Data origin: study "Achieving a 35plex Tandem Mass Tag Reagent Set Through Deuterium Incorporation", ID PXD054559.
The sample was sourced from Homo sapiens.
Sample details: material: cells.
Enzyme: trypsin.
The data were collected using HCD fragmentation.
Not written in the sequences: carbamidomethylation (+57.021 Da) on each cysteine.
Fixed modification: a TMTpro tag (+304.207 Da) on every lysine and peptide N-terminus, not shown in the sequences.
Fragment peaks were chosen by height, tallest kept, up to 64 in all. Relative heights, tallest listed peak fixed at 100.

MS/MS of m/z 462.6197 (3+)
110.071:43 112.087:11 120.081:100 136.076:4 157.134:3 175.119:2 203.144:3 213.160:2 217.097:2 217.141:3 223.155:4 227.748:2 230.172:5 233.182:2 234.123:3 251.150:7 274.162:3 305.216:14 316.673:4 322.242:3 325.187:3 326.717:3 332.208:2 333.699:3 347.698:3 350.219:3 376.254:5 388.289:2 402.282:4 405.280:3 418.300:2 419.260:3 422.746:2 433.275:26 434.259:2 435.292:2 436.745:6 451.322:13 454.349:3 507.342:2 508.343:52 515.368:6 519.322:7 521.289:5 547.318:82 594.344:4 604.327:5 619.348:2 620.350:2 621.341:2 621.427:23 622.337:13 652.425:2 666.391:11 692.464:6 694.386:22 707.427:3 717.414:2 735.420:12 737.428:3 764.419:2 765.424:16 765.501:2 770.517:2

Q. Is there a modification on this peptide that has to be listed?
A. No modification to report.

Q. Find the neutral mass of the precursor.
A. Neutral mass = 3 × (m/z − 1.00728) = 1384.837 Da.

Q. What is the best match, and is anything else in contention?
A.
- QNFALGK, very strong

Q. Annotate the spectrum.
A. 120.081: imm F, 547.318: b2, 508.343: y2, 433.275: b1, 621.427: y3, 694.386: b3, 765.424: b4, 305.216: whole tag, 451.322: y1, 666.391: a3, 519.322: a2, 692.464: y4, 737.428: a4, 405.280: a1